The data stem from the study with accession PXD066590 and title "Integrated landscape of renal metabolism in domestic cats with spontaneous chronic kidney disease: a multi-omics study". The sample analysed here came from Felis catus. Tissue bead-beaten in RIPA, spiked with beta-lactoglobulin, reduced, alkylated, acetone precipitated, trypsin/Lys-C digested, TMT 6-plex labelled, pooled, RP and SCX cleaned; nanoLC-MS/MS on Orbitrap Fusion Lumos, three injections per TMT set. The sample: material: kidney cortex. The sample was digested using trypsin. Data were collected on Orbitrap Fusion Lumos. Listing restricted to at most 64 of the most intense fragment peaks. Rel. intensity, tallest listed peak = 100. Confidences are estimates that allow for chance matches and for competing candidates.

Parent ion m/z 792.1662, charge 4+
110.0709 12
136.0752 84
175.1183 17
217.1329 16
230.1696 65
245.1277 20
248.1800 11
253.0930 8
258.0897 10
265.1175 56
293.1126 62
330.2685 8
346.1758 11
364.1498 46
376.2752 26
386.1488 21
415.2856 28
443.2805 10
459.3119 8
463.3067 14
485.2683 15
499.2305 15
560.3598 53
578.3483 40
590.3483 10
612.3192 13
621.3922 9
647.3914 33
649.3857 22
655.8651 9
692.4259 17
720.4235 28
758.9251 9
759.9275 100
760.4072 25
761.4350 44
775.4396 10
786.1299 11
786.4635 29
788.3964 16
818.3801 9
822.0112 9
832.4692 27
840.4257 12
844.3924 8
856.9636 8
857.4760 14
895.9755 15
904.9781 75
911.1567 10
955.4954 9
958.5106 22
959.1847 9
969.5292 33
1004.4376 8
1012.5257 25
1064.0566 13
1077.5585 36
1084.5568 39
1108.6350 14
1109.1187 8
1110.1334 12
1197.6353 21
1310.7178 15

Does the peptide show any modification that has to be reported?
Yes. What should be reported: a TMT 6/10/11-plex tag on K7, carbamidomethylation on C12 and a TMT 6/10/11-plex tag on K24.

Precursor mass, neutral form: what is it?
The calculation (m/z − 1.00728) × 4 returns 3164.636 Da.

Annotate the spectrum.
y1 +K(+229.16) at 376.2752; y2 +S at 463.3067; y3 +P at 560.3598; y4 +S at 647.3914; y5 +N at 761.4350; y6 +A at 832.4692; y7 +H at 969.5292; y7^2 at 485.2683; y8 +D at 1084.5568; y9 +I at 1197.6353; y10 +L at 1310.7178; y10^2 at 655.8651; y14^2 at 904.9781; y15^2 +T at 955.4954; y17^2 +PF at 1077.5585; y20^3 +YGK(+229.16) at 911.1567; y22^3 +AA at 958.5106; b2 +YE at 293.1126; b3 +A at 364.1498; b7 at 1012.5257; b20^3 at 840.4257; y14-H2O^2 at 895.9755; a2 at 265.1175; int(PF-CO) at 217.1329; int(PF) at 245.1277; int(DH) at 253.0930; int(PC(+57.02)) at 258.0897; int(PFT) at 346.1758; int(PC(+57.02)Q) at 386.1488; int(GK(+229.16)) at 415.2856; int(PC(+57.02)QL) at 499.2305; int(YGK(+229.16)) at 578.3483; int(PC(+57.02)QLL) at 612.3192; int(AYGK(+229.16)) at 649.3857; H immonium at 110.0709; Y immonium at 136.0752; whole tag at 230.1696

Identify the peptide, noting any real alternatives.
YEAAYGK(+229.16)PFTPC(+57.02)QLLIDHANSPSK(+229.16)
Confidence in the match: almost certain, 99%